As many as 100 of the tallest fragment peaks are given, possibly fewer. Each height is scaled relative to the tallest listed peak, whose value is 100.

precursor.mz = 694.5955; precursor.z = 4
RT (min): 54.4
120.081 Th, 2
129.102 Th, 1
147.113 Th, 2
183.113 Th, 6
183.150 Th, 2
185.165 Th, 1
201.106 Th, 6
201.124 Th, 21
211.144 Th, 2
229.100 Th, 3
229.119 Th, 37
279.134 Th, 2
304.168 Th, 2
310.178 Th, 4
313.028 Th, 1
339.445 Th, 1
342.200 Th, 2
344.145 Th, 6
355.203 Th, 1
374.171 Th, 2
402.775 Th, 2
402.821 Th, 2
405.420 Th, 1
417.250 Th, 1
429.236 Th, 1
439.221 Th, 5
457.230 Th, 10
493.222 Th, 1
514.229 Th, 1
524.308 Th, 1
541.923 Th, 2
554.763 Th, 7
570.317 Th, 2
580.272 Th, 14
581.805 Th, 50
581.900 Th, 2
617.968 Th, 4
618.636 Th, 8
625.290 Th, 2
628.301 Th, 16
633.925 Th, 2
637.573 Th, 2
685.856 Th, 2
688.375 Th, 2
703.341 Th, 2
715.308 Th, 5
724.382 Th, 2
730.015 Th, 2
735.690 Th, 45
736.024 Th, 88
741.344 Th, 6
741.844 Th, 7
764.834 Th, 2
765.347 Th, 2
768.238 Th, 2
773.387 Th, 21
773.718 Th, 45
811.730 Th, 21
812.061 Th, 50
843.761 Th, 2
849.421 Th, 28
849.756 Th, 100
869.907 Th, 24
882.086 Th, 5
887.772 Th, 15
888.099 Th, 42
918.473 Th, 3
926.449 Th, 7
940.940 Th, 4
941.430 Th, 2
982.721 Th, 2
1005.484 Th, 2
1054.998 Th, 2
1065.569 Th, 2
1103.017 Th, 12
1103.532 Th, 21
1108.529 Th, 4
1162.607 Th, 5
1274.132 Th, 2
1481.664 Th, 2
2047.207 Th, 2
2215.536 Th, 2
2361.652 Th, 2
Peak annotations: F immonium = 120.081; y1-H2O = 129.102; y1 = 147.113; a2 = 201.124; b2 = 229.119; b3 = 342.200; internal-DLD = 344.145; internal-PEF = 374.171; a4 = 429.236; b4-H2O = 439.221; b4 = 457.230; y9++ = 554.763; b5 = 570.317; y5 = 625.290; y10++ = 628.301; y17+++ = 703.341; internal-PVQHYV = 724.382; y18+++ = 735.690; y18+++ iso1 = 736.024; y12++ = 741.344; y12++ iso1 = 741.844; y19+++ = 773.387; y19+++ iso1 = 773.718; y20+++ = 811.730; y20+++ iso1 = 812.061; y21+++ = 849.421; y21+++ iso1 = 849.756; y22+++ = 887.772; y22+++ iso1 = 888.099; y15++ = 940.940; y18++ = 1103.017; y9 = 1108.529; y12 = 1481.664
Best hit: LDLDIPVQHYVPEFPEKEYEGEK selected as M+1, 0.55; LDLDIPVQ(+0.98)HYVPEFPEKEYEGEK, 0.35
The extra dalton could be deamidation or an isotope peak.
From protein: Serine beta-lactamase-like protein LACTB, mitochondrial (LACTB, P83111)
Protein's organism: Homo sapiens

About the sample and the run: Sample source (organism): Homo sapiens. Protease: trypsin. The method of fragmentation was HCD.